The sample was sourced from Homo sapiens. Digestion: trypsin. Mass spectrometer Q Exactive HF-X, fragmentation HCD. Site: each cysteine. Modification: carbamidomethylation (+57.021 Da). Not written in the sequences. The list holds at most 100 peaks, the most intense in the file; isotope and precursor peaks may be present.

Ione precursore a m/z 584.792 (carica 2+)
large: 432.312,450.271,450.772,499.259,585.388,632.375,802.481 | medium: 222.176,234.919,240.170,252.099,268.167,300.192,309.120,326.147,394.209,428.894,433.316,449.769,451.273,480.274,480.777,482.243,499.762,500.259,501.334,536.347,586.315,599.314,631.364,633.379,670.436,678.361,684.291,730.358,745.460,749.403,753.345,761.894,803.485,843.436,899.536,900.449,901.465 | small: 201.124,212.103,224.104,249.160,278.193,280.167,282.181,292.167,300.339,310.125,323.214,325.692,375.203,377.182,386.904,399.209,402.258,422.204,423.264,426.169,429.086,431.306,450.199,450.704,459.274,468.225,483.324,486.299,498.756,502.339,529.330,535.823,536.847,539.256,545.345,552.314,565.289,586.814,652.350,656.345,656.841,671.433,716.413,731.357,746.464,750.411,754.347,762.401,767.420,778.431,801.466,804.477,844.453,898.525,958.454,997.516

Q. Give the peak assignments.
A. 222.18 (y2 +AK[Label:2H(4)]); 432.31 (y4 +PL); 599.31 (y5 +S[Phospho]); 730.36 (y6 +M); 843.44 (y7 +I); 900.45 (y8 +G); 997.52 (y9 +P); 499.26 (y9++); 326.15 (b4); 501.33 (y5-H3PO4); 632.38 (y6-H3PO4); 745.46 (y7-H3PO4); 802.48 (y8-H3PO4); 899.54 (y9-H3PO4); 450.27 (y9-H3PO4++); 252.10 (b3-NH3); 309.12 (b4-NH3); 422.20 (b5-NH3); 212.10 (int(NP)); 268.17 (int(PGI)); 282.18 (int(PLA)); 399.21 (int(PGIM)); 310.13 (b4-NH3 isotope); 433.32 (y4 isotope); 450.77 (y9-H3PO4++ isotope); 451.27 (y9-H3PO4++ 2nd isotope); 499.76 (y9++ isotope); 500.26 (y9++ 2nd isotope); 502.34 (y5-H3PO4 isotope); 633.38 (y6-H3PO4 isotope); 731.36 (y6 isotope); 746.46 (y7-H3PO4 isotope); 803.49 (y8-H3PO4 isotope)

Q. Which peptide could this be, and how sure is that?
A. GNPGIMS[Phospho]PLAK[Label:2H(4)]
Est. probability: 99%

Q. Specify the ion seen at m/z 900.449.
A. The peak at m/z 900.449 is assigned to y8, which represents the last 8 residues (GIMSPLAK), charge 1+.